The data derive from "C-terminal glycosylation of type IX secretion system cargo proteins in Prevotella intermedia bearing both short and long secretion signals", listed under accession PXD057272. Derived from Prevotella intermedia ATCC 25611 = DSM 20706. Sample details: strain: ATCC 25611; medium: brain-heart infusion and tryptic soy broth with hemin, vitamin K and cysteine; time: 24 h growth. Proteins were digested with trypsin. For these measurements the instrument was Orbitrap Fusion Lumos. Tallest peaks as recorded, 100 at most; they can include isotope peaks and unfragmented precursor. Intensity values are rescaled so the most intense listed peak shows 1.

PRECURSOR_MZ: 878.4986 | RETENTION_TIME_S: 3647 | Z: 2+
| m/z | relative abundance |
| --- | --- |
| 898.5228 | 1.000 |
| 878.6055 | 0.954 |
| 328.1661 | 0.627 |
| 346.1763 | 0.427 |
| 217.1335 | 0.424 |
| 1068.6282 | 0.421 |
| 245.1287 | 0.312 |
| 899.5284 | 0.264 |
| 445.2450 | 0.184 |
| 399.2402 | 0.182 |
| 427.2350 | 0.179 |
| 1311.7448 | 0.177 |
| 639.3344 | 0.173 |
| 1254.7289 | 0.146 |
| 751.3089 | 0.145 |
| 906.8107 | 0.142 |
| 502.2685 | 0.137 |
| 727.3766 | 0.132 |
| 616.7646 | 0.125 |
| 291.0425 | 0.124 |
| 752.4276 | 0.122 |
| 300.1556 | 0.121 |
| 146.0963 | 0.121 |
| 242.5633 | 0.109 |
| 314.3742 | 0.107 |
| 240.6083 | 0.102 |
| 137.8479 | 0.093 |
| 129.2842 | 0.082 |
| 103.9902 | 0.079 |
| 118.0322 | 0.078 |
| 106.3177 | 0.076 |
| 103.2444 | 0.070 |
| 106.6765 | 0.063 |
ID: [Delta:H(2)C(2)]-AFTVGSVGIPIEGLEIK [0.40] or other [0.60]
Peak labels:
m/z 898.5228: y8
m/z 328.1661: b3-H2O
m/z 346.1763: b3
m/z 217.1335: a2
m/z 245.1287: b2
m/z 899.5284: y8 M+1
m/z 445.2450: b4
m/z 427.2350: b4-H2O
m/z 1311.7448: y13
m/z 639.3344: internal-PIEGLE
m/z 1254.7289: y12
m/z 502.2685: b5
m/z 727.3766: b8-H2O
m/z 300.1556: internal-IEG